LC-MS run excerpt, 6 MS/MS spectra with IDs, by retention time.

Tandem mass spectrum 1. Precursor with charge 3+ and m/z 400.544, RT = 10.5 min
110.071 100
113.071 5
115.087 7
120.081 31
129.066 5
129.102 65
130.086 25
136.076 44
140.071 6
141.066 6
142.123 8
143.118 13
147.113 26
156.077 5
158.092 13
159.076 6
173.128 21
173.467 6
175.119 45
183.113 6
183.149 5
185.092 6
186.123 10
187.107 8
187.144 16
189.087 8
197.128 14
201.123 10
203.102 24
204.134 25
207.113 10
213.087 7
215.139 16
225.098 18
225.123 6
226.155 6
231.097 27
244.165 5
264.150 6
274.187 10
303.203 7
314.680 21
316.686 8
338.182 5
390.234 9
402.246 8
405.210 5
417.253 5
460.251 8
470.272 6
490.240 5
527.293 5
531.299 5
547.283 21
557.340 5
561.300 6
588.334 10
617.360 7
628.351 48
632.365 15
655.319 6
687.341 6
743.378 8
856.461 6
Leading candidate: HSITSFHSVGK [high, 99%]
Bond coverage: 7 of 10
Explained peaks: 110.071 Imm-H, 120.081 Imm-F, 129.102 y1-H2O, 130.086 y1-NH3, 147.113 y1, 186.123 y2-H2O, 187.107 y2-NH3, 204.134 y2, 225.098 b2, 264.150 y5++, 303.203 y3, 338.182 b3, 390.234 y4, 527.293 y5, 655.319 b6-H2O, 743.378 y7-H2O

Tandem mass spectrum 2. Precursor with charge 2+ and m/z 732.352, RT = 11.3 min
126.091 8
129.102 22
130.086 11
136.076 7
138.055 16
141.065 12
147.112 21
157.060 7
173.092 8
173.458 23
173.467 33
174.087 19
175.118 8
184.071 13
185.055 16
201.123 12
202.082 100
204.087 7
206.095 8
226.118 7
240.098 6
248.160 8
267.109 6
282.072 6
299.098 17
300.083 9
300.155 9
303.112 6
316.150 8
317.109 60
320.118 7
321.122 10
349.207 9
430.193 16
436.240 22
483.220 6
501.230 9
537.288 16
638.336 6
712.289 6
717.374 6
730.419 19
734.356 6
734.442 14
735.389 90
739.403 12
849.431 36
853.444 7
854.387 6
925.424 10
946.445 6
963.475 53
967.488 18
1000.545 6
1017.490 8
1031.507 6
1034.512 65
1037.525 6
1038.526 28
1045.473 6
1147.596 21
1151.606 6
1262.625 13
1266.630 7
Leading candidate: NSDLANNPTTSTTK [high, 99%]
Bond coverage: 12 of 13
Explained peaks: 129.102 y1-H2O, 130.086 y1-NH3, 147.112 y1, 174.087 a2, 184.071 b2-H2O, 185.055 b2-NH3, 202.082 b2, 248.160 y2, 299.098 b3-H2O, 300.083 b3-NH3, 300.155 DLA internal, 316.150 SDL internal, 317.109 b3, 349.207 y3, 430.193 b4, 436.240 y4, 483.220 b5-H2O, 501.230 b5, 537.288 y5, 638.336 y6, 712.289 b7-NH3, 717.374 y7-H2O, 735.389 y7, 849.431 y8, 946.445 y9-NH3, 963.475 y9, 1017.490 y10-NH3, 1034.512 y10, 1147.596 y11, 1262.625 y12

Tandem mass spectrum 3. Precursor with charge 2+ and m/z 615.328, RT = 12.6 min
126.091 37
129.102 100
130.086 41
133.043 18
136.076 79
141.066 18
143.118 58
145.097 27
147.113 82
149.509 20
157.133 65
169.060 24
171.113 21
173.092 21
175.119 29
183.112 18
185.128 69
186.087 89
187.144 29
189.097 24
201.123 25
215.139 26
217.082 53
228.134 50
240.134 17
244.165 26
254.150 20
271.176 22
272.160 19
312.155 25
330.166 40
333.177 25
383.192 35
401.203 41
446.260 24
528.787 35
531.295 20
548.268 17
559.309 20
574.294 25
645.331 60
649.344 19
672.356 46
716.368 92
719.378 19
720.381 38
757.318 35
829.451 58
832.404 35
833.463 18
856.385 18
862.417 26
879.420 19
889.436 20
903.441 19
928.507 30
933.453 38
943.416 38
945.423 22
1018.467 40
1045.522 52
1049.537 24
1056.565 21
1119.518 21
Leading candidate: LASELAANQNAK [high, 99%]
Bond coverage: 7 of 11
Explained peaks: 129.102 y1-H2O, 130.086 y1-NH3, 147.113 y1, 157.133 a2, 185.128 b2, 201.123 y2-NH3, 244.165 a3, 254.150 b3-H2O, 272.160 b3, 312.155 SEL-H2O internal, 330.166 SEL internal, 383.192 b4-H2O, 401.203 b4, 574.294 y5, 645.331 y6, 716.368 y7, 829.451 y8, 1045.522 y10
Probably mixed in: GLGAGAKPEIGEK/2 at m/z 613.84, with 171.113 b2, 228.134 b3, 333.177 y3, 446.260 y4, 672.356 y6, 928.507 y9, 1056.565 y11

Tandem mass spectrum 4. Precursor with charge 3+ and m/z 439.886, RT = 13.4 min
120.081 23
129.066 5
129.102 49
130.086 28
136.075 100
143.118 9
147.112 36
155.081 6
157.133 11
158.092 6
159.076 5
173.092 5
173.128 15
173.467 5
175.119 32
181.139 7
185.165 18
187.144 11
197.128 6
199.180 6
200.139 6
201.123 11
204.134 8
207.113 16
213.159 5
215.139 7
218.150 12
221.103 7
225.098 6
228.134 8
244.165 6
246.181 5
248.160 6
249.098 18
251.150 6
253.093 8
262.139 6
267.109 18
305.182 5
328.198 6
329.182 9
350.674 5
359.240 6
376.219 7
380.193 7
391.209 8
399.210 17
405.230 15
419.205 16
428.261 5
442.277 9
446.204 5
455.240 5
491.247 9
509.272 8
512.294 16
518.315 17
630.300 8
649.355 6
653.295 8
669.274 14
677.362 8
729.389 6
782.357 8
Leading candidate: AYDHQLVDASAK [fairly high, 90%]
Bond coverage: 5 of 11
Explained peaks: 129.102 y1-H2O, 130.086 y1-NH3, 136.075 Imm-Y, 147.112 y1, 200.139 y2-H2O, 201.123 y2-NH3, 207.113 a2, 218.150 y2, 305.182 y3, 376.219 y4, 491.247 y5

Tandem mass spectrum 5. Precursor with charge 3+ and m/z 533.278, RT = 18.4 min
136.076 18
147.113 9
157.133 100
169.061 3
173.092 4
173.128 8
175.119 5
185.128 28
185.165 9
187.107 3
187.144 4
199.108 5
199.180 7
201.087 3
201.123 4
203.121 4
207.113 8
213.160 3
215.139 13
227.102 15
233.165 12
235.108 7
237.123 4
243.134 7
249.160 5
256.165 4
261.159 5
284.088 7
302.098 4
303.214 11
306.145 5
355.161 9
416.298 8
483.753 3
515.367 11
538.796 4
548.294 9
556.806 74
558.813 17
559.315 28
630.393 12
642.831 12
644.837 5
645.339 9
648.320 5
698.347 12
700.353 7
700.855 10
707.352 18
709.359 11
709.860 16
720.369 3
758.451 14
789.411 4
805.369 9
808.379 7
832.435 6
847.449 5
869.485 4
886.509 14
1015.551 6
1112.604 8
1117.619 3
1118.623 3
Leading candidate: ALEGDPEQQDVIRK [high, 99%]
Bond coverage: 11 of 13
Explained peaks: 147.113 y1, 157.133 a2, 185.128 b2, 185.165 VI-CO internal, 199.108 PE-CO internal, 213.160 VI internal, 215.139 LE-CO internal, 227.102 PE internal, 243.134 LE internal, 284.088 EGD-H2O internal, 302.098 EGD internal, 303.214 y2, 355.161 PEQ internal, 416.298 y3, 515.367 y4, 548.294 y9-NH3++, 556.806 y9++, 630.393 y5, 642.831 y11++, 698.347 y12-H2O++, 707.352 y12++, 758.451 y6, 869.485 y7-NH3, 886.509 y7, 1015.551 y8, 1112.604 y9

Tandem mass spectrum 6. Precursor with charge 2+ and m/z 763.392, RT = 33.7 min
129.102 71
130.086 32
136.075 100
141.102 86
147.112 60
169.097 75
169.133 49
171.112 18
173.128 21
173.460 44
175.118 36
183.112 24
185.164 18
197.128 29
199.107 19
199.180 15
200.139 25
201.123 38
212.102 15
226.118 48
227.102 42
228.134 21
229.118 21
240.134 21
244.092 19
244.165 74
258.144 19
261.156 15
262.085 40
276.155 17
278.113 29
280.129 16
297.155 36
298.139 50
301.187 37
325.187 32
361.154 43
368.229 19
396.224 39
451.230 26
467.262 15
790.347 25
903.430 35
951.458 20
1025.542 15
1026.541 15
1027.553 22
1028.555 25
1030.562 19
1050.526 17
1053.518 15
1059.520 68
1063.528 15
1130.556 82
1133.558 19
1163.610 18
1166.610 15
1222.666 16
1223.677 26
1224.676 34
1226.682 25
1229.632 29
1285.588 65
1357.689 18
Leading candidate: APQVAGVIHSDFER [high, 99%]
Bond coverage: 8 of 13
Explained peaks: 141.102 a2, 169.097 b2, 175.118 y1, 228.134 VAG internal, 280.129 b3-NH3, 297.155 b3, 325.187 PQV internal, 368.229 a4, 396.224 b4, 451.230 y3, 467.262 b5, 790.347 y6, 903.430 y7, 1059.520 y9, 1130.556 y10, 1229.632 y11, 1357.689 y12

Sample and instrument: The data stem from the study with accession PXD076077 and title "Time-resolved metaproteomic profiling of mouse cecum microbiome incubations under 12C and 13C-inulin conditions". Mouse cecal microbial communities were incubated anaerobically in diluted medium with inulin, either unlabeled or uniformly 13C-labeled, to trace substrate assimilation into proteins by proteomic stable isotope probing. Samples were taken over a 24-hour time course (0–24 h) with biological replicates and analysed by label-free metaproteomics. Protease: trypsin. Instrument: Orbitrap Fusion, HCD.